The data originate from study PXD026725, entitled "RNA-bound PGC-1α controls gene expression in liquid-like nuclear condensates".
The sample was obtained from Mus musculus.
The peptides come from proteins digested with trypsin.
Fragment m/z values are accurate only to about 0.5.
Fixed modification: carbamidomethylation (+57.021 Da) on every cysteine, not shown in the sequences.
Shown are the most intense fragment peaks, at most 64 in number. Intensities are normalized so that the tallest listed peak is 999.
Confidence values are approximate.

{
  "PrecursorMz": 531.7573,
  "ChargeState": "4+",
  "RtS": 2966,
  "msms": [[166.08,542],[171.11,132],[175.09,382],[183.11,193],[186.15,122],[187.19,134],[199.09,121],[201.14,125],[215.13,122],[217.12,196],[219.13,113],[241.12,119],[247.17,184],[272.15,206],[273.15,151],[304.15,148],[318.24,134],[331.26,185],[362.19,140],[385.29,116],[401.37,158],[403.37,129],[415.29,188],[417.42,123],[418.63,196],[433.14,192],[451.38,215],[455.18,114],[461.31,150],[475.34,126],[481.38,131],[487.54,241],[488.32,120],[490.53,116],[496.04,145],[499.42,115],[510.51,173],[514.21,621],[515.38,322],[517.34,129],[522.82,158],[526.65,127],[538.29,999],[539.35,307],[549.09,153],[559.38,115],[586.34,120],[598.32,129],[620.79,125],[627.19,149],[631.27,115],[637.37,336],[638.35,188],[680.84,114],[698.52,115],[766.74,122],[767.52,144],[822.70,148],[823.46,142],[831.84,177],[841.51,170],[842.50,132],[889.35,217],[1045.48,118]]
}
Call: VM[+15.9949]TDESGKSKGFGFVSFER
Match probability: 99%
Close rivals: none
Modified residues: oxidation on M2
Precursor mass error: +0.3 ppm
Intensity explained: 25%
Bonds covered: 8 of 18
Observed mass: 2123.000 Da
Stretches of unproven order: V1-M2, T3-K10, G11-F12, G13-F14
Fragment matches:
175.09 → y1
219.13 → a2
247.17 → b2
304.15 → y2
451.38 → y3
538.29 → y4
539.35 → y4 M+1
637.37 → y5
841.51 → y7
1045.48 → y9